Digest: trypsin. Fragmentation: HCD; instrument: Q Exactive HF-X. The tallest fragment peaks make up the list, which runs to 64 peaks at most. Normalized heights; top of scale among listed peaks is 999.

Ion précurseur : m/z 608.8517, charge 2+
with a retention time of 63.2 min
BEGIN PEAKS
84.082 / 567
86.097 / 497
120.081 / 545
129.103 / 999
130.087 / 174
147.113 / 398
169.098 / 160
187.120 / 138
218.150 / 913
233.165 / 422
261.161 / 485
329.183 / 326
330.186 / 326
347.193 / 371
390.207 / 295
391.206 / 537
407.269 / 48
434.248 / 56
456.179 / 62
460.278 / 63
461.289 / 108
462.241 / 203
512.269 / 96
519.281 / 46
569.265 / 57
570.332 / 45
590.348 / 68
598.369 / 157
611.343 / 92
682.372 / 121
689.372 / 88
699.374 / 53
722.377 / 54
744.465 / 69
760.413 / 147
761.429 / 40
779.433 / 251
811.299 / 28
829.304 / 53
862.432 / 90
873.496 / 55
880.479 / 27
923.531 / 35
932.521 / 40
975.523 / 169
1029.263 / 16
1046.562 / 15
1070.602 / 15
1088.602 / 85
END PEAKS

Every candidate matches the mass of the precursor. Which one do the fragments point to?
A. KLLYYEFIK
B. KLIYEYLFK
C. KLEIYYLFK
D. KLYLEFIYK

Best fit: B

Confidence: firm
Explained peaks: Imm-K-NH3 at 84.082, Imm-L/I at 86.097, Imm-F at 120.081, y1-H2O at 129.103, y1-NH3 at 130.087, y1 at 147.113, y3 at 407.269, int. YEY at 456.179, int. LIYE at 519.281, int. IYEY at 569.265, y4 at 570.332, y5 at 699.374, y6 at 862.432, b7 at 923.531, y7 at 975.523, b8 at 1070.602, y8 at 1088.602